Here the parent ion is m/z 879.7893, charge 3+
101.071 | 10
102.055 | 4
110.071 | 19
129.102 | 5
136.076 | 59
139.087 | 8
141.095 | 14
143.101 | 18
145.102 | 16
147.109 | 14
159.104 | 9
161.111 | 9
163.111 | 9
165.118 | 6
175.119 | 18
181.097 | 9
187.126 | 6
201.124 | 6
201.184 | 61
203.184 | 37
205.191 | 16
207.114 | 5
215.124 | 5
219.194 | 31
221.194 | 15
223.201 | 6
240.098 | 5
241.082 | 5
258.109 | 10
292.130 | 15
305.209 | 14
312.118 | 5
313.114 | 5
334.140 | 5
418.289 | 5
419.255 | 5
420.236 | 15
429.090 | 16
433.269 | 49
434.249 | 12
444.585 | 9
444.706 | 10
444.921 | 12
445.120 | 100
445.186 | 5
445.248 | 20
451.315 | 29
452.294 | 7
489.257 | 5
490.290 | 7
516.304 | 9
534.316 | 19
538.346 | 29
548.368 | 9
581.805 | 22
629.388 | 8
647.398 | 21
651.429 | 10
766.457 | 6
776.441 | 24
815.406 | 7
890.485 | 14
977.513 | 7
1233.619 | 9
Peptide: (itraq8)-QTIENSQGAYQEAFDISK(itraq8)
Assignment confidence: 99%
Theoretical neutral mass: 2636.3543 Da | Share of listed intensity explained: 35% | Backbone bonds with an ion: 11 of 17 | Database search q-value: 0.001 | Protein match: 14-3-3 protein theta (Ywhaq, P68255) | Protein positions: 140-157 | Order not shown by the fragments: Q7-A9, Y10-F14
Annotated peaks:
101.07	imm Q
102.06	imm E
136.08	imm Y
292.13	int(GAY)
305.21	intact tag
334.14	int(AFD)
433.27	b1
451.32	y1
516.30	b2-H2O
534.32	b2
538.35	y2
629.39	b3-H2O
647.40	b3
651.43	y3
766.46	y4
776.44	b4
890.49	b5
977.51	b6
1233.62	b9

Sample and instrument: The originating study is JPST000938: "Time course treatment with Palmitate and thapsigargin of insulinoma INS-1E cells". Sample source (organism): Rattus rattus. Sample details: material: INS-1E insulinoma cells; strain: INS-1E. Enzymatic digestion was performed using trypsin. Data were collected with HCD fragmentation on LTQ Orbitrap Velos.